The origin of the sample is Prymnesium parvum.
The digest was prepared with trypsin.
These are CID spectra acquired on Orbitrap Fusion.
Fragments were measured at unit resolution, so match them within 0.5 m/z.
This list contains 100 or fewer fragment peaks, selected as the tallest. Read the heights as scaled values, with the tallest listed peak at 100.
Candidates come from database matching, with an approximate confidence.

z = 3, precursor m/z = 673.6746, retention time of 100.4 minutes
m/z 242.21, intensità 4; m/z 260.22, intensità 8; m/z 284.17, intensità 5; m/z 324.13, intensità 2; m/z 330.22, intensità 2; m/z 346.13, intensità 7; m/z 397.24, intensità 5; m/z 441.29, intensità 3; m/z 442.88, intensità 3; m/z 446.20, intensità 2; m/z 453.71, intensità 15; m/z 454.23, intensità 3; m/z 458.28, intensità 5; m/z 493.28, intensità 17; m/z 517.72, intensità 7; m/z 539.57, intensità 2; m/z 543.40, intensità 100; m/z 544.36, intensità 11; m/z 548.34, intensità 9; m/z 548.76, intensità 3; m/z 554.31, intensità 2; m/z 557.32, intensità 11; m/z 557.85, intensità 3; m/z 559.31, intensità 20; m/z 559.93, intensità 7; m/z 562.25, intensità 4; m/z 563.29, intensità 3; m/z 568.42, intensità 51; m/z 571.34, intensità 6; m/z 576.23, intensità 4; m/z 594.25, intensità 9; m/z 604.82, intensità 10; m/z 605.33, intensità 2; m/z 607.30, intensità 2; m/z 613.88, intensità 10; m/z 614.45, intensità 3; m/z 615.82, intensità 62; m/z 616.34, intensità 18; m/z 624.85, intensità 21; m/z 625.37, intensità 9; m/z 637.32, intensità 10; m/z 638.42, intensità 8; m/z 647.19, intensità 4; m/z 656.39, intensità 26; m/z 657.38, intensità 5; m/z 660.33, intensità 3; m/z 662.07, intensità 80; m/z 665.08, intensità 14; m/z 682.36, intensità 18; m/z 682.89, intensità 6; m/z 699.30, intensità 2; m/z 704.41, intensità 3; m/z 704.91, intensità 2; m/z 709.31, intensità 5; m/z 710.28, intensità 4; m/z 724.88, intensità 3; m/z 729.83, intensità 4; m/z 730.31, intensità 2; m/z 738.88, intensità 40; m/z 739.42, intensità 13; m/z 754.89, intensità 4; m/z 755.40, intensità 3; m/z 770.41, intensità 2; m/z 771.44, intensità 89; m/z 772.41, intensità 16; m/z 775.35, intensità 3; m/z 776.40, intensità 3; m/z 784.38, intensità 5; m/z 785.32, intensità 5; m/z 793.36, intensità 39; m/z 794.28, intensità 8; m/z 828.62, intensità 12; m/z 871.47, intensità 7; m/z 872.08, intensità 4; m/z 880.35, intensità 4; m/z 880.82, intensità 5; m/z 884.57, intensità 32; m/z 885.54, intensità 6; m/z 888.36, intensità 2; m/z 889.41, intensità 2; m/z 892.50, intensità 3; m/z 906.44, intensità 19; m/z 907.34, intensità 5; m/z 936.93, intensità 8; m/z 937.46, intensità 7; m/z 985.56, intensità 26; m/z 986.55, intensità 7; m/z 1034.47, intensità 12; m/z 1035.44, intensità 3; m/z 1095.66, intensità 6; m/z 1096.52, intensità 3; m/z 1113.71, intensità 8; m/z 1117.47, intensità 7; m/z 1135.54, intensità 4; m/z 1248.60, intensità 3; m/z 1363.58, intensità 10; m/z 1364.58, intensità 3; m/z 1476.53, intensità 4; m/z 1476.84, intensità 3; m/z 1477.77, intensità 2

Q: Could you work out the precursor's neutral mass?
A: 2018.002 Da, where the mass equals 3 times (m/z − 1.00728).

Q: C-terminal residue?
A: Lysine, K.

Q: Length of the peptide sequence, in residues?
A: The peptide is 18 residues long.

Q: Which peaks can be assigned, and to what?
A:
* 260.22 = y2 +IK
* 446.20 = y4 +GE
* 543.40 = y5 +P
* 656.39 = y6 +I
* 771.44 = y7 +D
* 884.57 = y8 +L
* 985.56 = y9 +T
* 1113.71 = y10 +Q
* 557.32 = y10++
* 613.88 = y11++ +I
* 346.13 = b3 +C[+57.0215]GQ
* 594.25 = b5 +FT
* 793.36 = b7 +AQ
* 906.44 = b8 +I
* 453.71 = b8++
* 1034.47 = b9 +Q
* 517.72 = b9++
* 1135.54 = b10 +T
* 568.42 = b10++
* 1248.60 = b11 +L
* 624.85 = b11++
* 1363.58 = b12 +D
* 682.36 = b12++
* 1476.84 = b13 +I
* 738.88 = b13++
* 936.93 = b17++
* 242.21 = y2-H2O
* 1095.66 = y10-H2O
* 548.34 = y10-H2O++
* 604.82 = y11-H2O++
* 828.62 = y15-H2O++
* 576.23 = b5-H2O
* 775.35 = b7-H2O
* 889.41 = b8-NH3
* 559.31 = b10-H2O++
* 615.82 = b11-H2O++
* 637.32 = a6
* 493.28 = b4 or y9++
* 544.36 = y5 iso1
* 657.38 = y6 iso1
* 772.41 = y7 iso1
* 794.28 = b7 iso1
* 885.54 = y8 iso1
* 907.34 = b8 iso1
* 986.55 = y9 iso1
* 1035.44 = b9 iso1
* 1096.52 = y10-H2O iso1
* 1364.58 = b12 iso1
* 1477.77 = b13 iso1

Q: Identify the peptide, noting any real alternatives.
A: C[+57.0215]GQFTAQIQTLDIPGEIK (prob. 0.99)

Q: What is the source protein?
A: Tr-type G domain-containing protein (AB1Y20_019518, A0AB34JRC3), residues 358 to 375.

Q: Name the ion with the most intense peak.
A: m/z: 543.40 | Ion: y5 | Description: the last 5 residues (PGEIK), charge 1+